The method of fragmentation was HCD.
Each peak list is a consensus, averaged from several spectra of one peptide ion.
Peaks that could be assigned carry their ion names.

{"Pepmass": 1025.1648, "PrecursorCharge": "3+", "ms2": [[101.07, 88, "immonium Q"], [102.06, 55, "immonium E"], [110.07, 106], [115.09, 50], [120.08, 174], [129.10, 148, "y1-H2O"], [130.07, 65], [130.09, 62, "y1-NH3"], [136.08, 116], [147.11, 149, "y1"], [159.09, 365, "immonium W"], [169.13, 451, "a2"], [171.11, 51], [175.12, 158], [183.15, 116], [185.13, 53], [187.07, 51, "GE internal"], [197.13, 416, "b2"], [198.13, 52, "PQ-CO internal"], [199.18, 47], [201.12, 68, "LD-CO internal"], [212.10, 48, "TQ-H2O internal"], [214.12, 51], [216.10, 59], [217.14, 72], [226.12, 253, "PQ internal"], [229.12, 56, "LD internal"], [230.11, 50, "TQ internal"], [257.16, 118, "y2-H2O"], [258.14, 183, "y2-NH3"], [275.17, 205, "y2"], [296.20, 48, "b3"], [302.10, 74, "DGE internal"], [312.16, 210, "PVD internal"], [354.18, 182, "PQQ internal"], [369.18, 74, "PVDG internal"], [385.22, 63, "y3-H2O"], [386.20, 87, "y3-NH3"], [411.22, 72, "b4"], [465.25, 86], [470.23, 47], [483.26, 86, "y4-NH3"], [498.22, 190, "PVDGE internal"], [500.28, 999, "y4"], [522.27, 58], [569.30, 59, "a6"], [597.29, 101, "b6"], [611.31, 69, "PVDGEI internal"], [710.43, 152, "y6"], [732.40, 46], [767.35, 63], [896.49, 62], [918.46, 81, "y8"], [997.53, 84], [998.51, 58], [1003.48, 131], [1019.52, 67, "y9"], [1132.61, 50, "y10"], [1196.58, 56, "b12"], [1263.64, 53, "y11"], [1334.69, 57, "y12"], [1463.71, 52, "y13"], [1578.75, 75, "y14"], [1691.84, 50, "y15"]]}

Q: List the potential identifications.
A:
- VPVDGEITQGEAWLDEAMLTGEPIPQQK, carrying a sodium ion in place of a proton (+21.982 Da) at an undetermined site (99%)

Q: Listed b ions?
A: b2, b3, b4, b6 and b12.